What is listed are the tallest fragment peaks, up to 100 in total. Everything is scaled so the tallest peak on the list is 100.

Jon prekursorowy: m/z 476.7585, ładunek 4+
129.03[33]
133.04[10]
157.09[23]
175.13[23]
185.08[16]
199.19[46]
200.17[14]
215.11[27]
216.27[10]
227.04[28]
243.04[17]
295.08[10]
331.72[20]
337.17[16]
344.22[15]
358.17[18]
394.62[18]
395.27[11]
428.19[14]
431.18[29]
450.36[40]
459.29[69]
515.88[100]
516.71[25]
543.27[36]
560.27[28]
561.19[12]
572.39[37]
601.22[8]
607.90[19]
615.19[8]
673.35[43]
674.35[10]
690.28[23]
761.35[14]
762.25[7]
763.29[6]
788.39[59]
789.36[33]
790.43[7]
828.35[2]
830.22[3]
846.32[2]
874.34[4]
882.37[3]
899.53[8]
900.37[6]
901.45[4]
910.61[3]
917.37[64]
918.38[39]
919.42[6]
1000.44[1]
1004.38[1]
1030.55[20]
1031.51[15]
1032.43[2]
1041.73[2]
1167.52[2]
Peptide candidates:
  AKLDDFALLEDLEKQR (very strong, 99%)
Elemental formula: C84H138N22O28; Calculated monoisotopic mass: 1903.0051 Da; Precursor error: -0.1 ppm; Share of listed intensity explained: 66%; Bonds covered: 11 of 15; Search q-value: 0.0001; Neutral mass: 1903.005 Da; Residues whose order the peaks leave open: A1-D4, K14-Q15
Annotated peaks: 157.09 y1-H2O or b3(2+), 175.13 y1, 215.11 b4(2+), 295.08 b3-H2O, 344.22 y8(3+), 394.62 y6(2+), 428.19 b4, 431.18 y3, 459.29 y7(2+), 515.88 y8(2+), 543.27 b5, 560.27 y4, 561.19 y4 iso1, 572.39 y9(2+), 673.35 y5, 674.35 y5 iso1, 690.28 b6, 761.35 b7, 762.25 b7 iso1, 788.39 y6, 789.36 y6 iso1, 874.34 b8, 917.37 y7, 918.38 y7 iso1, 1030.55 y8, 1031.51 y8 iso1

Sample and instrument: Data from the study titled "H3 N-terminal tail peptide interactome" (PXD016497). Biological source: Xenopus laevis. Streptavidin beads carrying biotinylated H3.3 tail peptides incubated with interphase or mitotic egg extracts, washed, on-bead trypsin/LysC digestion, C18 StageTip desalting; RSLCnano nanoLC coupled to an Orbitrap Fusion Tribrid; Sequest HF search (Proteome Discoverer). Recorded for this sample: material: egg extract; extract: biotinylated H3.3 N-terminal tail peptide pull-down, streptavidin beads. The peptides come from proteins digested with trypsin. Which fragmentation method? HCD. Fragment m/z values are accurate only to about 0.5.